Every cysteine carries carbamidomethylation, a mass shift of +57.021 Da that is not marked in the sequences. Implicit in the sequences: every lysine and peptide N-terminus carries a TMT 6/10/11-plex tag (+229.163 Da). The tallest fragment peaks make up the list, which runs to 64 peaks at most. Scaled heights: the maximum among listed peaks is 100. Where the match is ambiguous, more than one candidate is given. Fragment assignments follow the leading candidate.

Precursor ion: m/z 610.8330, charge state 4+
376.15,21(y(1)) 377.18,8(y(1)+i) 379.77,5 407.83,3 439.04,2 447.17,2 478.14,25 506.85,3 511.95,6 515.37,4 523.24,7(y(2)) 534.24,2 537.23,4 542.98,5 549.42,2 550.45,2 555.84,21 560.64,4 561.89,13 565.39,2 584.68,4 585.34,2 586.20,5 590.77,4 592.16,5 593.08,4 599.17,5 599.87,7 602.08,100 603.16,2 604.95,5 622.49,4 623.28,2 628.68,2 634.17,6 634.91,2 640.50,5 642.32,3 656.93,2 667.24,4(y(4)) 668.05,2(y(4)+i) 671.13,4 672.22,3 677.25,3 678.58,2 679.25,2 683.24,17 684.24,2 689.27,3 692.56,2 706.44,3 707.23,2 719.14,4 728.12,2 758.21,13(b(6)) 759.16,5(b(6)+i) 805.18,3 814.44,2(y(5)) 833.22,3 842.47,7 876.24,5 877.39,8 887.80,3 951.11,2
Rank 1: LGGDVSPTQIDVSQFGSFK
Conf.: almost certain
Competing matches: none close
Mods: only the fixed ones | Calculated monoisotopic mass: 2439.3051 Da | Precursor mass error: -0.9 ppm | Cleavages seen: 5 of 18 | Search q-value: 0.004 | Protein: Microtubule-associated protein 1B (Map1b, P14873) | Residues: 1492-1510 | Protein's organism: Mus musculus | Neutral mass: 2439.303 Da

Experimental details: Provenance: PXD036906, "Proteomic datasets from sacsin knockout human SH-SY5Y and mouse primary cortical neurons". Material from Mus musculus was analysed. The peptides result from digestion with trypsin. How were the ions fragmented? By CID. Fragment masses are of low resolution, good to about 0.5 m/z.